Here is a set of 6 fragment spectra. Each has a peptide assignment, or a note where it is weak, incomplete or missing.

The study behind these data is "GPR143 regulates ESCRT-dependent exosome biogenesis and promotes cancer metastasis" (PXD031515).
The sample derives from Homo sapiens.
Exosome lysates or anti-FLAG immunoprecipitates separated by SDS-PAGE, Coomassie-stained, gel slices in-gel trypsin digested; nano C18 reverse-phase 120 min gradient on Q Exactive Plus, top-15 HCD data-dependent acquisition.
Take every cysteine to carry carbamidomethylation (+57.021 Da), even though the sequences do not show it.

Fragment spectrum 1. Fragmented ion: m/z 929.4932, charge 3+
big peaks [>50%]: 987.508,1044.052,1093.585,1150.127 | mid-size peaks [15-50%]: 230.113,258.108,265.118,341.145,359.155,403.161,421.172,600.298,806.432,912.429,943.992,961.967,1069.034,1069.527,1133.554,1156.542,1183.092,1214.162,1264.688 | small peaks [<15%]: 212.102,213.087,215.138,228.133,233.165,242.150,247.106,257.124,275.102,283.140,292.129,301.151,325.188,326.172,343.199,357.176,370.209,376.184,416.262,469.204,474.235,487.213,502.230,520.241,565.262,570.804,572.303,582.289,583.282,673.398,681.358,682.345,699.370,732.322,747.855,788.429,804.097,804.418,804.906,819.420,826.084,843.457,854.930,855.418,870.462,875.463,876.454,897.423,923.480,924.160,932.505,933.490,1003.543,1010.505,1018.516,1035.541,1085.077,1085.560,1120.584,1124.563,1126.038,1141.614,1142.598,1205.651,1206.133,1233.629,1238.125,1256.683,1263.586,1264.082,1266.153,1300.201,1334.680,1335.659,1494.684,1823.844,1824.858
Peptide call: DAATQLVLSFQPRAFHALCLGSGGLR via the M+1 peak - almost certain
Fragment ions: {"228.133": "int. GGL", "230.113": "a3", "242.150": "int. QL", "258.108": "b3", "283.140": "int. ATQ-H2O", "301.151": "int. ATQ", "325.188": "int. TQL-H2O", "341.145": "b4-H2O", "343.199": "int. TQL", "359.155": "b4", "469.204": "b5-H2O", "487.213": "b5", "570.804": "y11++", "572.303": "a6", "582.289": "b6-H2O", "583.282": "b6-NH3", "600.298": "b6", "681.358": "b7-H2O", "682.345": "b7-NH3", "699.370": "b7", "806.432": "y15++", "819.420": "y8", "843.457": "y23+++", "870.462": "y16++", "923.480": "precursor-NH3+++", "932.505": "y9", "943.992": "y17++", "987.508": "y18++", "1003.543": "y10", "1035.541": "y19-NH3++", "1044.052": "y19++", "1085.077": "y20-NH3++", "1085.560": "y20-NH3++ 13C", "1093.585": "y20++", "1120.584": "b20++", "1141.614": "y21-NH3++", "1150.127": "y21++", "1205.651": "y22-NH3++", "1206.133": "y22-NH3++ 13C", "1214.162": "y22++", "1264.688": "y23++", "1300.201": "y24++"}

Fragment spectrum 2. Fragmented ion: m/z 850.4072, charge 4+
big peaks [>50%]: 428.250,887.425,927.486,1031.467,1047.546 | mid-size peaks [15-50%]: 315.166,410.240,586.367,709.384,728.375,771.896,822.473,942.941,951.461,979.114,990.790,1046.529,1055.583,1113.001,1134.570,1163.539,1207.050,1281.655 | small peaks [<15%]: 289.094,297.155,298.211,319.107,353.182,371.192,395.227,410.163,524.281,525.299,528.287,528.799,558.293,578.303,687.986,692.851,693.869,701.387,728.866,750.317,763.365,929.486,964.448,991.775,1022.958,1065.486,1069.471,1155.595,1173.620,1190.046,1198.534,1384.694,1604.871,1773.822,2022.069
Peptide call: ADKIPPSLYSTYCQACSAAEEKPEDAALGVR via the M+1 peak - almost certain
Fragment ions: {"289.094": "int. CQ", "297.155": "b3-H2O", "315.166": "b3", "319.107": "int. ACS", "371.192": "int. DAAL", "395.227": "int. IPPS", "410.240": "b4-H2O", "428.250": "b4", "525.299": "b5", "528.287": "y10++", "558.293": "int. PPSLY", "578.303": "b11-H2O++", "586.367": "y6", "687.986": "y19+++", "692.851": "y13++", "701.387": "y7", "709.384": "b7", "728.375": "y14++", "728.866": "y14++ 13C", "763.365": "y15-NH3++", "771.896": "y15++", "822.473": "b8", "887.425": "y17++", "927.486": "y9", "942.941": "y18-NH3++", "951.461": "y18++", "990.790": "y27+++", "1022.958": "y19-NH3++", "1031.467": "y19++", "1055.583": "y10", "1113.001": "y20++", "1155.595": "b11-H2O", "1163.539": "y21++", "1173.620": "b11", "1198.534": "y22-NH3++", "1207.050": "y22++", "1384.694": "y13", "1773.822": "y17"}

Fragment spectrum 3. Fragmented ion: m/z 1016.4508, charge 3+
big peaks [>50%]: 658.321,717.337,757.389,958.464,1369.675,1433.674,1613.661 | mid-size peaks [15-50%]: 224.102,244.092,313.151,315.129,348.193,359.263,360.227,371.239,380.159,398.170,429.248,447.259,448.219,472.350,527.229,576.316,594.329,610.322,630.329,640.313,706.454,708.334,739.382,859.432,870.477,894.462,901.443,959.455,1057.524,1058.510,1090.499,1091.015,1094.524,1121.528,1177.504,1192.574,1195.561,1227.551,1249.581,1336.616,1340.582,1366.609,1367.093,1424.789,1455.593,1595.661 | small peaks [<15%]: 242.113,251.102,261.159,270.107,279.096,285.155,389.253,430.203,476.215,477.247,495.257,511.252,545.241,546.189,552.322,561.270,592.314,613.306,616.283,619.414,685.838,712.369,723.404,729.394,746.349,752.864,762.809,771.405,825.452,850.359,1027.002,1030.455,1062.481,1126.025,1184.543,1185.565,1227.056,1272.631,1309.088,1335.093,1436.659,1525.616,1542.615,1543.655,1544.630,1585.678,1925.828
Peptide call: DQATGICHFFYDSAPSGAYGTM[+15.9949]TYLTR via the M+1 peak - almost certain
Fragment ions: {"224.102": "int. PSG-H2O", "242.113": "int. PSG", "244.092": "b2", "313.151": "int. APSG", "315.129": "b3", "371.239": "y3-H2O", "389.253": "y3", "398.170": "b4-H2O", "476.215": "int. PSGAY", "552.322": "y4", "561.270": "y9++", "616.283": "y11-H2O++", "708.334": "y13-H2O++", "717.337": "y13++", "752.864": "y14++", "762.809": "b13-H2O++", "894.462": "y8-CH4SO", "901.443": "y7", "958.464": "y8", "959.455": "y8 13C", "1030.455": "b9", "1057.524": "y9-CH4SO", "1058.510": "y9-CH4SO 13C", "1121.528": "y9", "1177.504": "b10", "1192.574": "y10", "1249.581": "y11", "1272.631": "y12-CH4SO", "1336.616": "y12", "1340.582": "b11", "1366.609": "y24++", "1367.093": "y24++ 13C", "1369.675": "y13-CH4SO", "1433.674": "y13", "1455.593": "b12", "1525.616": "b13-NH3", "1542.615": "b13", "1585.678": "a14", "1595.661": "b14-H2O", "1613.661": "b14", "1925.828": "b18"}

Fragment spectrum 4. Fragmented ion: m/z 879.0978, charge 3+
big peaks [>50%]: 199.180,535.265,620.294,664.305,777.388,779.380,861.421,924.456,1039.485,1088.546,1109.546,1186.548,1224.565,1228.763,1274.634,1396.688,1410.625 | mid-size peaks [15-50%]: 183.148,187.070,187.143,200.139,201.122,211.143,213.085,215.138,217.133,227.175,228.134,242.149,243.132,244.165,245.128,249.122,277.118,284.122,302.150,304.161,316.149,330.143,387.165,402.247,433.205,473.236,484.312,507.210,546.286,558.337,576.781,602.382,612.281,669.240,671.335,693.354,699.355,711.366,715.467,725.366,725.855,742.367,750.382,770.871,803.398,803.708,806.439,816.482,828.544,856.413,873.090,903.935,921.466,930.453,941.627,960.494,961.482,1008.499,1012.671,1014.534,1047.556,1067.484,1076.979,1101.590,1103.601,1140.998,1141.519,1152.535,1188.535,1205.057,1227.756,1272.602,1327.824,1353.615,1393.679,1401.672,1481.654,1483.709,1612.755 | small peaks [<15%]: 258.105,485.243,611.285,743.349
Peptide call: LLKETEDGHESPLFDFIESCLR - almost certain
Fragment ions: {"199.180": "a2", "227.175": "b2", "473.236": "int. PLFD", "484.312": "b4", "535.265": "y4", "576.781": "b10++", "611.285": "b11-H2O++", "620.294": "b11++", "664.305": "y5", "725.366": "b13++", "742.367": "y12++", "777.388": "y6", "803.708": "y20+++", "856.413": "b15++", "873.090": "precursor-H2O+++", "903.935": "y15++", "924.456": "y7", "1039.485": "y8", "1067.484": "y18-H2O++", "1140.998": "y19++", "1152.535": "b10", "1186.548": "y9", "1205.057": "y20++", "1396.688": "y11", "1483.709": "y12", "1612.755": "y13"}

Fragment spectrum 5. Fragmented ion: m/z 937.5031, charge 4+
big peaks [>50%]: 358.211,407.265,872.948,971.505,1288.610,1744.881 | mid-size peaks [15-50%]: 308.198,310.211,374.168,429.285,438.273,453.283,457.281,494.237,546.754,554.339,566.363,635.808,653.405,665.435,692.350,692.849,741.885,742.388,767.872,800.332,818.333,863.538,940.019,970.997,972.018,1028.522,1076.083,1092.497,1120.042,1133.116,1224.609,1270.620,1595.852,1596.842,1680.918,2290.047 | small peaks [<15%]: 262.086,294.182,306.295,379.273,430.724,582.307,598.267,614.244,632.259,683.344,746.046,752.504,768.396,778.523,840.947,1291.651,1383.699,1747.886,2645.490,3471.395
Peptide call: none found

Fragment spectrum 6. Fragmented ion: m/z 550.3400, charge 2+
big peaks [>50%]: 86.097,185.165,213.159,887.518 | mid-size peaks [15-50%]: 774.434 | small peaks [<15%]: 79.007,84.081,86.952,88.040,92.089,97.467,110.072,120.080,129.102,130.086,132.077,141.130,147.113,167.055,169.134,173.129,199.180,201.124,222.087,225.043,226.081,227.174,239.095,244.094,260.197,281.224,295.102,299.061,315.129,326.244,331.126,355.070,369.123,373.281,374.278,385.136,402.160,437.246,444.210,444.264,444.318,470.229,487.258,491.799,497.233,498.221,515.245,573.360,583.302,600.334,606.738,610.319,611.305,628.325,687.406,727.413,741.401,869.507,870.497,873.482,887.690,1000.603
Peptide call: unidentified